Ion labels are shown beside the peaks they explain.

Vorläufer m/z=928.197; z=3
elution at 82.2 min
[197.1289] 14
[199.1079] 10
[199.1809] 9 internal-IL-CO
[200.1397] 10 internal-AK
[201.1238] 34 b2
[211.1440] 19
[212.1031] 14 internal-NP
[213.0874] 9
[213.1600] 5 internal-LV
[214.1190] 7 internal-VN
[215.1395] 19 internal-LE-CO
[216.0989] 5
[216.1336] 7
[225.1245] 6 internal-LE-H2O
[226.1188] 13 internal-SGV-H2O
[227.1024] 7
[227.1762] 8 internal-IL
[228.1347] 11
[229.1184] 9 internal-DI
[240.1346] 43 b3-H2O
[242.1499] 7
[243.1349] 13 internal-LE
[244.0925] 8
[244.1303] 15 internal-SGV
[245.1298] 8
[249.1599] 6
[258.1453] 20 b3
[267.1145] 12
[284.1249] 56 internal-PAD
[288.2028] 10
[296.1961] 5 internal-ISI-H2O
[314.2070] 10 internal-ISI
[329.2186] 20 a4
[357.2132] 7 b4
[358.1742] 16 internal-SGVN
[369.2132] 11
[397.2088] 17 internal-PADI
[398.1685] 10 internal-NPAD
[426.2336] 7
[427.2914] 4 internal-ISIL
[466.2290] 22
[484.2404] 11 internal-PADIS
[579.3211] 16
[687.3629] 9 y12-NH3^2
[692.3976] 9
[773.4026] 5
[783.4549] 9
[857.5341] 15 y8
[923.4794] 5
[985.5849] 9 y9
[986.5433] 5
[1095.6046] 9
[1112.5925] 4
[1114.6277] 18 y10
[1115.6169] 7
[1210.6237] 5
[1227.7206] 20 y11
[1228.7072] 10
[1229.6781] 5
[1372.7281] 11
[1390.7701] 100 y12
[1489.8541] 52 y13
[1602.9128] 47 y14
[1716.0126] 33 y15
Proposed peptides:
1) ISGVNPADISILLVYLEQGRIAKIAE, probability 0.90
PTMs: none; Matched intensity: 71%; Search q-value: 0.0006; Neutral mass: 2781.569 Da; Residues whose order the peaks leave open: I1-S2, N5-I11, G19-E26

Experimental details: The protease here was trypsin.